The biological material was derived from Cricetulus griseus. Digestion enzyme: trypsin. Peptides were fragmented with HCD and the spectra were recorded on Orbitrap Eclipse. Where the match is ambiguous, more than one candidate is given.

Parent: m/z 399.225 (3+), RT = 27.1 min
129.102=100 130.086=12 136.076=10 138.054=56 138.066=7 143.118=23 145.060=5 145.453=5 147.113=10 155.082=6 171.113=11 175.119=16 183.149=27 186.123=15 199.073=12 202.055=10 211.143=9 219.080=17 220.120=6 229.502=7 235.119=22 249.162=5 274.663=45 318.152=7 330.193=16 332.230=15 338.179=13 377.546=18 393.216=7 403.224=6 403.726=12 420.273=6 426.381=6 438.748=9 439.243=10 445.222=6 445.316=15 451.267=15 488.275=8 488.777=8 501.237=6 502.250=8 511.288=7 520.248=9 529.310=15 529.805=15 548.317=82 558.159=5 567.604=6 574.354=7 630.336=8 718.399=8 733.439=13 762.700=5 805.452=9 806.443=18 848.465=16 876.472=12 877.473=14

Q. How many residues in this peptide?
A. Its length is 10 residues.

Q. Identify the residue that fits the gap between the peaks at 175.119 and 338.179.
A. The spacing of 163.060 matches tyrosine (Y), whose residue mass is 163.063.

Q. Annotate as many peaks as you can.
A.
175.119	y1
338.179	y2
451.267	y3
548.317	y4
274.663	y4++
733.439	y6
848.465	y7
529.805	y9++
235.119	b2
520.248	b5
330.193	b3-H2O
445.222	b4-H2O
502.250	b5-H2O
630.336	b6-H2O
393.216	parent-H2O+++
511.288	internal PIDGK
136.076	immonium Y

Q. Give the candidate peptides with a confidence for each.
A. HPIDGKPLYR [99%]
Another precursor seems to contribute: AM[Oxidation]VASGSELGKK (3+), giving y1 147.113, b2 219.080, y3 332.230, y4 445.316, y5 574.354, y9 876.472